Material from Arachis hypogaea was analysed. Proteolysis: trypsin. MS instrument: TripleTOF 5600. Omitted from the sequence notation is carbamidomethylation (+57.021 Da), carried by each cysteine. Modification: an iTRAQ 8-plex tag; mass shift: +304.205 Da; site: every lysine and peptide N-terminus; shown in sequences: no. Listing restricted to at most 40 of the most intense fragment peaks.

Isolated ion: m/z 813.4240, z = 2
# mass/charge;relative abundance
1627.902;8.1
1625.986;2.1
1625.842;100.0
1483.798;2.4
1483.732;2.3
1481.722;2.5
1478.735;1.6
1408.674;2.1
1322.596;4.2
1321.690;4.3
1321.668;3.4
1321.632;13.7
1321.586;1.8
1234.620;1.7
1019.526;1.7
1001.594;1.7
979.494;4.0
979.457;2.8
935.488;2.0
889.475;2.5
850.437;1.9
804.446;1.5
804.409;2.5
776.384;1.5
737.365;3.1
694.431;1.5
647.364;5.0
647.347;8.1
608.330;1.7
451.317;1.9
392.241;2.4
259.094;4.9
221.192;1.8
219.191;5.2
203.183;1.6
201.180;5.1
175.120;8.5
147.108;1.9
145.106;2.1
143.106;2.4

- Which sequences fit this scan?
  1) SSEELEPFLDR: 99%

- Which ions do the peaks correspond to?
  175.120 -> y1, 647.347 -> y5, 979.494 -> b6, 737.365 -> b4, 804.409 -> precursor-18(2+), 889.475 -> y7, 392.241 -> b1, 850.437 -> b5, 608.330 -> b3, 776.384 -> y6

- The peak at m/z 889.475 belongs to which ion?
  The peak at m/z 889.475 is y7: the last 7 residues (LEPFLDR), charge 1+.